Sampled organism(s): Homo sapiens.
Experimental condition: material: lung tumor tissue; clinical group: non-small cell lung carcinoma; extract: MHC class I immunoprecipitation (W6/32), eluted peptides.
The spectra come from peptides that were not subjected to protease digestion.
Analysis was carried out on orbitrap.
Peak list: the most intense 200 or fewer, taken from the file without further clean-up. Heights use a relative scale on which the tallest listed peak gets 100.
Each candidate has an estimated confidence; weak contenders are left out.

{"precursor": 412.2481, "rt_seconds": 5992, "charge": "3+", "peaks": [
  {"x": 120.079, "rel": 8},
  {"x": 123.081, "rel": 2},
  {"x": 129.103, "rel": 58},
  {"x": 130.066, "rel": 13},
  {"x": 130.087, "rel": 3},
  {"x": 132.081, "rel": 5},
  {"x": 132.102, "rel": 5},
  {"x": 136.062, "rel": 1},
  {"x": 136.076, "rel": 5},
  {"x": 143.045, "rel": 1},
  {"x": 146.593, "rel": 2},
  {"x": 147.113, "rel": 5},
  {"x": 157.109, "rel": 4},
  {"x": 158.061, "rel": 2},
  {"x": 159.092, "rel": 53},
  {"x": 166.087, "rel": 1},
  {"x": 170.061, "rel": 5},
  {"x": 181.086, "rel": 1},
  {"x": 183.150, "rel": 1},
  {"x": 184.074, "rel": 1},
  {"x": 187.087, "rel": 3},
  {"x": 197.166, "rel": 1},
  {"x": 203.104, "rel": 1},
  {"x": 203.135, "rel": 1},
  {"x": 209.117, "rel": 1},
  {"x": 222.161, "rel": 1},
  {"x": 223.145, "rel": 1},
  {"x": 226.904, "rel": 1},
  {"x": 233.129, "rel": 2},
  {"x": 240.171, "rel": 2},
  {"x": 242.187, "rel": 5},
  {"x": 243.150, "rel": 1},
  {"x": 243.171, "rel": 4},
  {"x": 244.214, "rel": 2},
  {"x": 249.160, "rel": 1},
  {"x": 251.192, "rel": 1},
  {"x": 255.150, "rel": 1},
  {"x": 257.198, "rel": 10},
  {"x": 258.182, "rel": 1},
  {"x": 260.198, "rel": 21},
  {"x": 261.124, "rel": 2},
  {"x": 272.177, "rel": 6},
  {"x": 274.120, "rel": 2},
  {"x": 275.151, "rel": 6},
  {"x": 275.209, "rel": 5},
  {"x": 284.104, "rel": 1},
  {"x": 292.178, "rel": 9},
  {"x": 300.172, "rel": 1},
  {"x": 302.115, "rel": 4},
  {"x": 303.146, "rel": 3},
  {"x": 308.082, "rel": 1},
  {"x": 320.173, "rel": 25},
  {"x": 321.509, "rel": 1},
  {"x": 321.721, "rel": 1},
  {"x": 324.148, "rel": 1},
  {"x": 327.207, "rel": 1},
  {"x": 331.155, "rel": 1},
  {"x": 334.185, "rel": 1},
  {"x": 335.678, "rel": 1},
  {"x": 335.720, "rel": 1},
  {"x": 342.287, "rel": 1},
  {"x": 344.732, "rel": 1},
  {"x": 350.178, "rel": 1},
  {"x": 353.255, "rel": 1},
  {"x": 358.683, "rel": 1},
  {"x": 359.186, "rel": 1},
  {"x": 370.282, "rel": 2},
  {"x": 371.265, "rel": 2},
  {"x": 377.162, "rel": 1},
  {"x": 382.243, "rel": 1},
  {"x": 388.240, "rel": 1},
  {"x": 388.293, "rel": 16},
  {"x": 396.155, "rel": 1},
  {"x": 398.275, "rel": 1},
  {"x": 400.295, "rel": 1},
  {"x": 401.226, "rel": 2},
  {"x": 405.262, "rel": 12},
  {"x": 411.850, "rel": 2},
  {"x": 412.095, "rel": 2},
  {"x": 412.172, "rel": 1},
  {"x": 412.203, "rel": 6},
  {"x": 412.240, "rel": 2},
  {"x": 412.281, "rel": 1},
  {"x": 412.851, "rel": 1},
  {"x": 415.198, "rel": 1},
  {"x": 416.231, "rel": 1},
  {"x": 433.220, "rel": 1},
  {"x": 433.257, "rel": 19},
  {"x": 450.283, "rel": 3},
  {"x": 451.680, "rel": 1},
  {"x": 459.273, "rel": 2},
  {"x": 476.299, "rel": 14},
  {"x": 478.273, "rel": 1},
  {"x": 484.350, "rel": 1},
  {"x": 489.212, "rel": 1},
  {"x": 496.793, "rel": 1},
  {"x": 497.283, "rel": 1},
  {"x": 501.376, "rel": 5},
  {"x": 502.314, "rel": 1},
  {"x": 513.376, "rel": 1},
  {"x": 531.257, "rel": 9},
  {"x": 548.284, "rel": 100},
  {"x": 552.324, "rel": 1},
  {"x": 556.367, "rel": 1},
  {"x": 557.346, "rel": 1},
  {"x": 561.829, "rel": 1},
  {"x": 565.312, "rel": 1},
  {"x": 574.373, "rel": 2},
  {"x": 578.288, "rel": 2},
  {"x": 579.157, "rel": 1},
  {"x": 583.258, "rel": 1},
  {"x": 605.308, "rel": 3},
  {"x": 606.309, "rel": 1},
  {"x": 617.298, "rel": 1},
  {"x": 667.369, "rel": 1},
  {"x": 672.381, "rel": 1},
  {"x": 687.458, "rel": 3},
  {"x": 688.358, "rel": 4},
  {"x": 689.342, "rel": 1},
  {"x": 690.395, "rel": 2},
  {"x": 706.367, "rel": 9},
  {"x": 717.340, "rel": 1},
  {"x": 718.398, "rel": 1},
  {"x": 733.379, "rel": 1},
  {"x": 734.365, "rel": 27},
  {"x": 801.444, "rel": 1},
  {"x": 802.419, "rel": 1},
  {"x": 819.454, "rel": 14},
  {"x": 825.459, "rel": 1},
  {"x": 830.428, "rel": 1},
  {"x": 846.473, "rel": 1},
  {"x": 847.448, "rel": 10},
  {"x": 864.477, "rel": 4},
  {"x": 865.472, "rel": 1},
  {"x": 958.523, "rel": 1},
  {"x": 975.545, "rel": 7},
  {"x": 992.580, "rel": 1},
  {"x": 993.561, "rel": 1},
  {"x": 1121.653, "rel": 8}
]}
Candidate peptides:
#1 RYLDWIKKI	99%
Modifications: none
Chemical formula: C60H95N15O13
Mass error: -0.7 ppm
Cleavages seen: 7 of 8
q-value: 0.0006
Protein's organism: Homo sapiens
Peaks accounted for:
- 132.102: y1
- 260.198: y2
- 388.293: y3
- 501.376: y4
- 251.192: y4++
- 687.458: y5
- 320.173: b2
- 433.257: b3
- 548.284: b4
- 734.365: b5
- 847.448: b6
- 975.545: b7
- 552.324: b8++
- 242.187: y2-H2O
- 243.171: y2-NH3
- 370.282: y3-H2O
- 371.265: y3-NH3
- 484.350: y4-NH3
- 335.720: y5-NH3++
- 303.146: b2-NH3
- 416.231: b3-NH3
- 531.257: b4-NH3
- 717.340: b5-NH3
- 358.683: b5-H2O++
- 830.428: b6-NH3
- 958.523: b7-NH3
- 292.178: a2
- 405.262: a3
- 706.367: a5
- 819.454: a6
- 257.198: internal KK
- 272.177: internal WI-CO
- 274.120: internal DW-CO
- 300.172: internal WI
- 302.115: internal DW
- 415.198: internal LDW
- 556.367: internal WIKK
- 136.076: Imm-Y
- 159.092: Imm-W